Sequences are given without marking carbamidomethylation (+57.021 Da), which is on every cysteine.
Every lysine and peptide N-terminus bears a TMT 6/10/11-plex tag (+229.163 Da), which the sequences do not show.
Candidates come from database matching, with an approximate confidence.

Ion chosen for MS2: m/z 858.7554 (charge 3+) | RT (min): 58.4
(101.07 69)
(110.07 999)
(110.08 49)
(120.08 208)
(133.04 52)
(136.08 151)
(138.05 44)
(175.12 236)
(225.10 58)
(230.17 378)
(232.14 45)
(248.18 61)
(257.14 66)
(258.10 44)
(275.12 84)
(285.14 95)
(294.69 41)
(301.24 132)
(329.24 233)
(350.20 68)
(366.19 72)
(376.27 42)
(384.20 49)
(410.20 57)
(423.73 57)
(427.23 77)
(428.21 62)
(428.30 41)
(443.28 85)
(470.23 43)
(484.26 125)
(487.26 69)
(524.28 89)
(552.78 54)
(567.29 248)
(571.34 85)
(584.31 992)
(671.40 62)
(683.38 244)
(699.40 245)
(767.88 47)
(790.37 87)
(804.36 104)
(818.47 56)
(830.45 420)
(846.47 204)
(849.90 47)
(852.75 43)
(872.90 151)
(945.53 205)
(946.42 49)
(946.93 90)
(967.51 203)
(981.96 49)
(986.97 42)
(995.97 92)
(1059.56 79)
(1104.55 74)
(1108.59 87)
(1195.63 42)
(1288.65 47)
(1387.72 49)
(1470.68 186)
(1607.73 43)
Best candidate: VNQQFVYSCDHHFVPPSQR
Chance of being right: 0.99
Runners-up: none close
Chemical formula: C112[13C]4H169N32[15N]O32S | Monoisotopic mass: 2573.2437 Da | Matched intensity: 83% | Organism: Bos taurus | Order not shown by the fragments: C9-D10, P16-Q18
Fragment assignments:
Q immonium: 101.07
H immonium: 110.07
F immonium: 120.08
C(cam) immonium: 133.04
Y immonium: 136.08
y1: 175.12
cleaved tag: 230.17
internal-HF-CO: 257.14
internal-HH: 275.12
internal-HF: 285.14
a1: 301.24
b1: 329.24
internal-HFV: 384.20
internal-FVY: 410.20
b2: 443.28
y4-NH3: 470.23
y8 2+: 484.26
y4: 487.26
y9 2+: 552.78
y5-NH3: 567.29
b3: 571.34
y5: 584.31
a4: 671.40
y6: 683.38
b4: 699.40
b11 2+: 804.36
a5: 818.47
y7: 830.45
b5: 846.47
precursor-H2O 3+: 852.75
b12 2+: 872.90
b6: 945.53
y8: 967.51
b14-H2O 2+: 986.97
b14 2+: 995.97
y9: 1104.55
b7: 1108.59
b8: 1195.63
b10: 1470.68
b11: 1607.73

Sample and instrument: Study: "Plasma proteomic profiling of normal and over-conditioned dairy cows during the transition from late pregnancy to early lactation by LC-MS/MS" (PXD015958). The biological source of the sample is Bos taurus. Sample conditions: strain: Holstein; material: blood plasma. The proteins underwent trypsin digestion. Source instrument: Q Exactive Plus.